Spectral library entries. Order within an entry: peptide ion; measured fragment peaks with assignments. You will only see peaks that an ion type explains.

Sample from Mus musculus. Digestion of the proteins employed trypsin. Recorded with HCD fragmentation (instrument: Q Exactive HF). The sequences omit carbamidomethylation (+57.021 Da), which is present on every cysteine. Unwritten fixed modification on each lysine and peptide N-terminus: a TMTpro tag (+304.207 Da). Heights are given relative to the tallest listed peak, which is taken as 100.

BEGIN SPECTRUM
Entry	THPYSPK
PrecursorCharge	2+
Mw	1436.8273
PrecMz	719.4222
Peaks
305.214, 43 "tag ion"
378.267, 8 "a1"
406.262, 45 "b1"
451.320, 53 "y1"
515.326, 27 "a2"
525.311, 17 "b2-H2O"
543.321, 50 "b2"
548.373, 100 "y2"
617.395, 7 "y3-H2O"
635.405, 30 "y3"
775.443, 9 "a4"
798.468, 8 "y4"
803.441, 9 "b4"
872.459, 13 "b5-H2O"
895.521, 32 "y5"
END SPECTRUM
Match confidence: 99%

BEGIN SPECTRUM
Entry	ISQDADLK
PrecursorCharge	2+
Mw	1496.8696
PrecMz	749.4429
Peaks
305.214, 85 "tag ion"
390.303, 58 "a1"
418.298, 100 "b1"
451.320, 71 "y1"
505.330, 17 "b2"
564.404, 72 "y2"
633.390, 10 "b3"
679.432, 11 "y3"
819.454, 13 "b5"
865.495, 7 "y5"
934.480, 54 "b6"
1047.563, 8 "b7"
1080.587, 18 "y7"
END SPECTRUM
Match confidence: 99%

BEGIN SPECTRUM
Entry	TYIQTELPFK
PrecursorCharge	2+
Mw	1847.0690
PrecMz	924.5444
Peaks
120.081, 16 "imm F"
136.076, 13 "imm Y"
305.214, 36 "tag ion"
378.267, 11 "a1"
406.262, 54 "b1"
451.320, 92 "y1"
541.331, 18 "a2"
551.315, 18 "b2-H2O"
569.326, 59 "b2"
598.389, 12 "y2"
654.415, 17 "a3"
682.410, 46 "b3"
695.442, 100 "y3"
782.473, 4 "a4"
808.526, 17 "y4"
810.468, 29 "b4"
893.506, 8 "b5-H2O"
911.518, 12 "b5"
1012.567, 7 "a6"
1022.549, 11 "b6-H2O"
1038.615, 4 "y6"
1040.559, 38 "b6"
1125.648, 4 "a7"
1153.643, 18 "b7"
END SPECTRUM
Match confidence: 99%

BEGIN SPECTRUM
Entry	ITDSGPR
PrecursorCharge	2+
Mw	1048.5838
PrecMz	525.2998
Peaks
155.082, 1 "internal-GP"
157.109, 1 "y1-H2O"
158.093, 6 "y1-NH3"
175.119, 8 "y1"
255.145, 20 "y2-NH3"
272.172, 4 "y2"
305.215, 5 "tag ion"
312.166, 7 "y3-NH3"
329.194, 4 "y3"
390.304, 6 "a1"
398.215, 4 "y4-H2O"
399.199, 6 "y4-NH3"
416.225, 100 "y4"
418.299, 11 "b1"
514.226, 1 "y5-NH3"
519.346, 4 "b2"
531.253, 2 "y5"
615.274, 2 "y6-NH3"
616.363, 1 "b3-H2O"
632.301, 3 "y6"
634.374, 18 "b3"
721.405, 2 "b4"
760.416, 2 "b5-H2O"
778.429, 4 "b5"
END SPECTRUM
Match confidence: 99%